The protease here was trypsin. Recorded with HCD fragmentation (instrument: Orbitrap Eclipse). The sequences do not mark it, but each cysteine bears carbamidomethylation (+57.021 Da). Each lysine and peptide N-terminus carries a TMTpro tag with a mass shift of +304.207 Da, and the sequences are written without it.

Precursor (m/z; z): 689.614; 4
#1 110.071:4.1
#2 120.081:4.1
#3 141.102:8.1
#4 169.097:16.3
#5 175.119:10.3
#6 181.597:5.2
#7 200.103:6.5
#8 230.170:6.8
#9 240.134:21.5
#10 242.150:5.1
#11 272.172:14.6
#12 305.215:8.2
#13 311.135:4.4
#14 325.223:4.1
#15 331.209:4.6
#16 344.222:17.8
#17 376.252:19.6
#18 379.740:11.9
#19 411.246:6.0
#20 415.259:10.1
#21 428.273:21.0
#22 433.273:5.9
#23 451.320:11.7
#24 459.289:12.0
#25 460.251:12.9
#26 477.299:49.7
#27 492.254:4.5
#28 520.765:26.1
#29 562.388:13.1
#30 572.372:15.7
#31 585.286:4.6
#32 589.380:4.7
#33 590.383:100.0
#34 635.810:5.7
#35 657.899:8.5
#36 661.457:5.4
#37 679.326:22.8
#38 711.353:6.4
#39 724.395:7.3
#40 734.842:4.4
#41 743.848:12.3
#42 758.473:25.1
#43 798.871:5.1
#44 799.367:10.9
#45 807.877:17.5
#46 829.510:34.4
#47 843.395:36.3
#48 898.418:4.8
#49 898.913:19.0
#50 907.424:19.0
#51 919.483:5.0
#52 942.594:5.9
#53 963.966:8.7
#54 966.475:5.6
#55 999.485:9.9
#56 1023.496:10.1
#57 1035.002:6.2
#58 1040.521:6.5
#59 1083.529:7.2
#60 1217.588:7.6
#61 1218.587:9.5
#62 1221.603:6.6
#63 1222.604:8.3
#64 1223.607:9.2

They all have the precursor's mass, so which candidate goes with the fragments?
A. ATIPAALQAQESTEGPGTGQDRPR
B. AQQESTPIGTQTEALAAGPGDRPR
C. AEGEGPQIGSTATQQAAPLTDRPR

The answer is ATIPAALQAQESTEGPGTGQDRPR, option A. Series b and y, matched ions: 23 for A, 4 for B and 4 for C.

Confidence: very strong, 99%
Fragment matches: internal PA-CO 141.102, internal PA 169.097, y1 175.119, internal QA 200.103, internal PAA 240.134, internal LQ 242.150, y2 272.172, intact tag 305.215, b1 376.252, y3-NH3 411.246, y3 428.273, b2-H2O 459.289, b2 477.299, y9++ 492.254, y10++ 520.765, a3 562.388, b3-H2O 572.372, y11++ 585.286, b3 590.383, y12++ 635.810, y13++ 679.326, y6-NH3 711.353, y14-H2O++ 734.842, y14++ 743.848, b5 758.473, y15-H2O++ 798.871, y15-NH3++ 799.367, y15++ 807.877, b6 829.510, y16++ 843.395, y17-H2O++ 898.418, y17-NH3++ 898.913, y17++ 907.424, b7 942.594, y18++ 963.966, y9-NH3 966.475, y19++ 999.485, y10-NH3 1023.496, y20++ 1035.002, y10 1040.521, y21++ 1083.529